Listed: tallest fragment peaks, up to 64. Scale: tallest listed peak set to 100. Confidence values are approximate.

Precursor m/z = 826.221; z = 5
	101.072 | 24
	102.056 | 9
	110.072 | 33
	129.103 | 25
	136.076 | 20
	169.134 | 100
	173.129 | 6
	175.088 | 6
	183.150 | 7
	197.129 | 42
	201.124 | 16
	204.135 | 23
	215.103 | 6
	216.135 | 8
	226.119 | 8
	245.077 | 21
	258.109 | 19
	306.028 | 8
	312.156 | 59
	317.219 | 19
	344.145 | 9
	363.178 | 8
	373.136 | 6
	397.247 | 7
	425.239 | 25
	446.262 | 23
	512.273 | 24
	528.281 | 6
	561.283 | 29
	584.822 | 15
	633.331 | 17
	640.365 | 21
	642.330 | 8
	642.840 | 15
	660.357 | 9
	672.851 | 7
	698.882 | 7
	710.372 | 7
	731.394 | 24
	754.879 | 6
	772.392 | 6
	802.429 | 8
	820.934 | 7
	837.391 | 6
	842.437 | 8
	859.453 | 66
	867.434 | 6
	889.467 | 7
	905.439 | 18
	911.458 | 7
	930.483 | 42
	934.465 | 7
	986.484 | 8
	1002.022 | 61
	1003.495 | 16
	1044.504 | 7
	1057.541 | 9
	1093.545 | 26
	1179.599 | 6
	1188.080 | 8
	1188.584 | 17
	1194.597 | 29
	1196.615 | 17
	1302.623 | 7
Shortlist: {"PVDLSKW[+15.9949]SGPLSLQEVDEQPQHPLHVTYAGAAVDELGK": "75%"}
Annotated peaks:
	101.072 | 24 <Imm-Q>
	102.056 | 9 <Imm-E>
	110.072 | 33 <Imm-H>
	129.103 | 25 <y1-H2O>
	136.076 | 20 <Imm-Y>
	169.134 | 100 <a2>
	173.129 | 6 <internal-LS-CO>
	175.088 | 6 <unassigned>
	183.150 | 7 <unassigned>
	197.129 | 42 <b2>
	201.124 | 16 <internal-LS>
	204.135 | 23 <y2>
	215.103 | 6 <internal-VD>
	216.135 | 8 <internal-SK>
	226.119 | 8 <internal-QP>
	245.077 | 21 <internal-DE>
	258.109 | 19 <internal-QE>
	306.028 | 8 <unassigned>
	312.156 | 59 <b3>
	317.219 | 19 <y3>
	344.145 | 9 <internal-EVD>
	363.178 | 8 <internal-PQH>
	373.136 | 6 <internal-DEQ>
	397.247 | 7 <a4>
	425.239 | 25 <b4>
	446.262 | 23 <y4>
	512.273 | 24 <b5>
	528.281 | 6 <unassigned>
	561.283 | 29 <y5>
	584.822 | 15 <unassigned>
	633.331 | 17 <b12-H2O²⁺>
	640.365 | 21 <b6>
	642.330 | 8 <b12²⁺>
	642.840 | 15 <unassigned>
	660.357 | 9 <y6>
	672.851 | 7 <unassigned>
	698.882 | 7 <b13²⁺>
	710.372 | 7 <internal-PQHPLH>
	731.394 | 24 <y7>
	754.879 | 6 <unassigned>
	772.392 | 6 <unassigned>
	802.429 | 8 <y8>
	820.934 | 7 <y16²⁺>
	837.391 | 6 <unassigned>
	842.437 | 8 <b7>
	859.453 | 66 <y9>
	867.434 | 6 <unassigned>
	889.467 | 7 <y17²⁺>
	905.439 | 18 <unassigned>
	911.458 | 7 <b8-H2O>
	930.483 | 42 <y10>
	934.465 | 7 <b17²⁺>
	986.484 | 8 <b9>
	1002.022 | 61 <y19²⁺>
	1003.495 | 16 <unassigned>
	1044.504 | 7 <unassigned>
	1057.541 | 9 <y20-NH3²⁺>
	1093.545 | 26 <y11>
	1179.599 | 6 <b11-NH3>
	1188.080 | 8 <y22²⁺>
	1188.584 | 17 <y22²⁺+i>
	1194.597 | 29 <y12>
	1196.615 | 17 <b11>
	1302.623 | 7 <unassigned>

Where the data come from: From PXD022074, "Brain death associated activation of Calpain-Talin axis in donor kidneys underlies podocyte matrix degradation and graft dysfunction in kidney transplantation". Organism(s): Homo sapiens. Biopsies homogenised in RIPA with inhibitors; pools of five per outcome separated by SDS-PAGE, lanes cut into horizontal slices, in-gel reduction, alkylation and trypsin digestion; nano-UHPLC-MS/MS on Q Exactive HF, label-free. Sample details: run type: fraction series; material: kidney cortex biopsy, pooled; fraction: gel slice 20. Cleavage enzyme: trypsin. Instrument for these spectra: Q Exactive HF.